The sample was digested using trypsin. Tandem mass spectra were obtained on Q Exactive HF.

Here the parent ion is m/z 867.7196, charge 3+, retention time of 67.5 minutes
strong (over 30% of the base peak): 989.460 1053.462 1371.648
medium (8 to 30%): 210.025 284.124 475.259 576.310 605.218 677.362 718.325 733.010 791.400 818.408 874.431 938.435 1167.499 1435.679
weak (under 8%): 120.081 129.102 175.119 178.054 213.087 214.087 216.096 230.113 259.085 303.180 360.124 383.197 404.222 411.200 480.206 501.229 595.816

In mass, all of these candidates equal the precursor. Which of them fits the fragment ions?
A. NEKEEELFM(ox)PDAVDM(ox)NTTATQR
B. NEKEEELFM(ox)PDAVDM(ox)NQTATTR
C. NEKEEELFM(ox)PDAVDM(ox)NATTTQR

A: NEKEEELFM(ox)PDAVDM(ox)NTTATQR. The number of matched b and y ions is 11 for A, 7 for B and 9 for C.

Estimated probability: 0.99
Interpreted peaks: y1 (175.119); y2 (303.180); y3 (404.222); y4 (475.259); y5 (576.310); y6 (677.362); y7 (791.400); y8 (938.435); y9 (1053.462); y13^2 (718.325); b4 (501.229); y9-CH4SO (989.460); y13-CH4SO (1371.648); a2 (216.096); int(PD) (213.087); int(TQ) (230.113); int(PDA) (284.124); int(M(ox)PD) (360.124); F immonium (120.081)